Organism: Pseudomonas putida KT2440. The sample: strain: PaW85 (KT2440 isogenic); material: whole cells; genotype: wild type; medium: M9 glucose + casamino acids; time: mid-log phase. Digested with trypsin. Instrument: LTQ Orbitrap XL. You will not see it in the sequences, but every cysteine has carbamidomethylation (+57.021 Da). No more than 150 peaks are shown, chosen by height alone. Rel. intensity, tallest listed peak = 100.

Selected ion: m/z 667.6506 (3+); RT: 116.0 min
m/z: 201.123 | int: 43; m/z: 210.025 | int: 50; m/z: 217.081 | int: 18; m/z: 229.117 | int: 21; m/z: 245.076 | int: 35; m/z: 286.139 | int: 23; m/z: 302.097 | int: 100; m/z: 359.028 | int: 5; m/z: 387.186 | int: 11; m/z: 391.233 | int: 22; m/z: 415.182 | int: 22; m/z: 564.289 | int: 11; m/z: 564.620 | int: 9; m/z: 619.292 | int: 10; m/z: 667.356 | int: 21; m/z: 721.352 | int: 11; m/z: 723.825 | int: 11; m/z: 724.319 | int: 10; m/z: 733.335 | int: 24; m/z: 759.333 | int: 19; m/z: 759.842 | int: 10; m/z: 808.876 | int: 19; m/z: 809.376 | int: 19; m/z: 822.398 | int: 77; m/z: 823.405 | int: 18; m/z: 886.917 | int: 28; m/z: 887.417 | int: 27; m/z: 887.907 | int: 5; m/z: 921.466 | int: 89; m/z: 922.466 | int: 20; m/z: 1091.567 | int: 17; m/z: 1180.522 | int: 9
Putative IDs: {"VEGVVAHEYFHNWSGNR": 0.99}
Formula: C90H125N27O26
Calculated monoisotopic mass: 1999.9289 Da
Share of listed intensity explained: 31%
Backbone bonds with an ion: 7 of 16
From protein: Aminopeptidase N (pepN, Q88LB8)
Residues: 297-313
Organism: Pseudomonas putida
Identified fragments: 201.12 -> a2 | 886.92 -> y15 2+ | 887.42 -> y15 2+ M+1 | 733.34 -> y6 | 286.14 -> b3 | 229.12 -> b2 | 808.88 -> y13 2+ | 759.33 -> y12 2+ | 809.38 -> y13 2+ M+1 | 619.29 -> y5 | 759.84 -> y12 2+ M+1 | 1180.52 -> y9